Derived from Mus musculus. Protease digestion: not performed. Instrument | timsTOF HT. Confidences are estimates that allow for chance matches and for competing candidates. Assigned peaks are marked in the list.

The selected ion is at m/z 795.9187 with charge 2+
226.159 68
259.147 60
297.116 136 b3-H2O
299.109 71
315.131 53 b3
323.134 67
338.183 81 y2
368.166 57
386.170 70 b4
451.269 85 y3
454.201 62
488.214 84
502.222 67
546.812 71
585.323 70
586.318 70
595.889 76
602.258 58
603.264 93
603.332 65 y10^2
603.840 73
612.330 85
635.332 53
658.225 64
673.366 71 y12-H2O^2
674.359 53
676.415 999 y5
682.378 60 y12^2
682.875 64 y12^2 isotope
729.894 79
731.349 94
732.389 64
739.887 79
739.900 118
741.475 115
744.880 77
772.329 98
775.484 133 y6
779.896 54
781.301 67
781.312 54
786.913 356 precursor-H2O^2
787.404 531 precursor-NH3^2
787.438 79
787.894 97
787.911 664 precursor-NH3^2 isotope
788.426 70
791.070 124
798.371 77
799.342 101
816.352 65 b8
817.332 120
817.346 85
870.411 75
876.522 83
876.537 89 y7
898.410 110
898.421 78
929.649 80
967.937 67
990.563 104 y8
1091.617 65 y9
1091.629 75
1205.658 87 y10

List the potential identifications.
[Acetyl]-ANSANTNTVPKLYR (prob. 99%)

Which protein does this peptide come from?
Transcription initiation factor IIA subunit 1 (Gtf2a1, Q99PM3), residues 2 to 15.

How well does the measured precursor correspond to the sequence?
The calculated value is m/z 795.9154, and the resulting error is +4.2 ppm.